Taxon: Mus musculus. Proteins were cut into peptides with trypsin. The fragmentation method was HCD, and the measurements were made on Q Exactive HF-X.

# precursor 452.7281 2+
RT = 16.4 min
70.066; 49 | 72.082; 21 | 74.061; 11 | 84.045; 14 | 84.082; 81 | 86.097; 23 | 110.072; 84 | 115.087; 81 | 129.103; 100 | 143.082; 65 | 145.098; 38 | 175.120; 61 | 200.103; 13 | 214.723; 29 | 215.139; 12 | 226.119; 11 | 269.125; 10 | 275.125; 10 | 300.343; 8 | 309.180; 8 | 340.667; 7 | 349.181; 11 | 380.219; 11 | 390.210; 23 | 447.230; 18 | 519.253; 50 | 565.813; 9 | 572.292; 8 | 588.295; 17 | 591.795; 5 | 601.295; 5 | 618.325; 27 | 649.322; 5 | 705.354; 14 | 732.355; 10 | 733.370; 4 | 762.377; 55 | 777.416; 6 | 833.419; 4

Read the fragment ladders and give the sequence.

The precursor appears at m/z 452.7281 with charge 2+; its neutral mass is 903.442 Da.

From a start of water plus a proton (19.018), the y ions read from the C-terminal end:
y1 175.120: +156.102 = R
y3 390.210: +215.090 = a gap, perhaps N + T, or Q + S
y4 519.253: +129.043 = E
y5 618.325: +99.072 = V
y6 705.354: +87.029 = S
y7 762.377: +57.023 = G
y8 833.419: +71.042 = A
End of the y ladder to MH+: 71.03 = A

b fragments, read from the N-terminus, starting with one proton (1.007):
b2 143.082: +142.075 = a mass that would fit A + A
b3 200.103: +57.021 = G

Putting the steps together: AAGSVE[215.090]R. This is not a full sequence.

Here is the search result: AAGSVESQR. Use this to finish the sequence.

215.090: SQ, 215.091 by calculation
The whole peptide comes to 903.441 Da, against 903.442 measured.

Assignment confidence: 0.99
Peak labels: 72.082 is immonium V, 84.045 is immonium E-H2O, 115.087 is a2, 143.082 is b2, 175.120 is y1, 200.103 is b3, 269.125 is b4-H2O, 390.210 is y3, 519.253 is y4, 601.295 is y5-NH3, 618.325 is y5, 705.354 is y6, 762.377 is y7, 833.419 is y8